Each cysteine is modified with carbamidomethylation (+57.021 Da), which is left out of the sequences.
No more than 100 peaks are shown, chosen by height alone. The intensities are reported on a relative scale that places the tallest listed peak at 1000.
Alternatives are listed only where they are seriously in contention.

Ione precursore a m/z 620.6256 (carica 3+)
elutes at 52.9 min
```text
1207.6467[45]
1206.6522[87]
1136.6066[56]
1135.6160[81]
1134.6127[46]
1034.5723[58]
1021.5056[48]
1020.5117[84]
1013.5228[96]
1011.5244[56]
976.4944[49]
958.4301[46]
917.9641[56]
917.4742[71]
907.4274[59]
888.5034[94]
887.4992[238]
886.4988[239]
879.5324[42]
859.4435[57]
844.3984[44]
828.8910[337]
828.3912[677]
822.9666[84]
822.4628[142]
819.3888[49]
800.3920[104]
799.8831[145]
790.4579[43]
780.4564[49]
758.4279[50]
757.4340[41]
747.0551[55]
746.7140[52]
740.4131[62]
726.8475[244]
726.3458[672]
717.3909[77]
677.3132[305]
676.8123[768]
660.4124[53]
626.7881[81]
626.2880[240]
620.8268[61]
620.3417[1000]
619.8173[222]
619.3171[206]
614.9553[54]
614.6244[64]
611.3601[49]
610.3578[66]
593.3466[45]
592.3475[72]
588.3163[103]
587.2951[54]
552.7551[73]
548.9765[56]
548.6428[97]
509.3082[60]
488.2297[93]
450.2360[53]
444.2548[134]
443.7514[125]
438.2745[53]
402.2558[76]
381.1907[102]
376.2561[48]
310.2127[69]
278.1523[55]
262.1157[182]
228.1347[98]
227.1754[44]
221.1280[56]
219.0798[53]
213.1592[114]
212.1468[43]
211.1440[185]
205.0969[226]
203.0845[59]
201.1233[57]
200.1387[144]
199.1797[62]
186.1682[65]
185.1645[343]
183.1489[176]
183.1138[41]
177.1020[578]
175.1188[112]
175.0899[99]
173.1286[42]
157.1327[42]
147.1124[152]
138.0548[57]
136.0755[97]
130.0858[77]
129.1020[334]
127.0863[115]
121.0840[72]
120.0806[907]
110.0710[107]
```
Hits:
  GFGFVTFENSADADRAR, probability 0.99
Bonds covered: 10 of 16
Residues whose order the peaks leave open: G1-F2, N9-D12, A13-D14, R15-A16
Matched peaks: 120.0806 [immonium F], 121.0840 [immonium F+i], 173.1286 [int. VT-CO], 175.1188 [y1], 177.1020 [a2], 183.1138 [int. VT-H2O], 201.1233 [int. VT], 205.0969 [b2], 262.1157 [b3], 402.2558 [y3], 488.2297 [y9(2+)], 552.7551 [y10(2+)], 588.3163 [y5], 614.6244 [p-H2O(3+)], 614.9553 [p-H2O(3+)+i], 626.2880 [y11(2+)], 626.7881 [y11(2+)+i], 676.8123 [y12(2+)], 677.3132 [y12(2+)+i], 726.3458 [y13(2+)], 726.8475 [y13(2+)+i], 799.8831 [y14(2+)], 800.3920 [y14(2+)+i], 819.3888 [y15-H2O(2+)], 828.3912 [y15(2+)], 828.8910 [y15(2+)+i], 958.4301 [y9-NH3]
Probable second peptide in the scan: LVPLVQATFPENAVTKK (3+), giving 147.1124 [y1], 213.1592 [b2], 310.2127 [b3], 376.2561 [y3], 886.4988 [y8], 1134.6127 [y10]

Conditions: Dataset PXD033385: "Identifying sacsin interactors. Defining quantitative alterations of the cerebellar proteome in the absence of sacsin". Species listed for the study: Homo sapiens and Mus musculus. The sample: strain: C57BL/6; material: cerebellum; genotype: Sacs knockout; extract: whole tissue lysate (8 M urea); method: Orbitrap Exploris 480. Digestion was done with trypsin. Fragmented using HCD.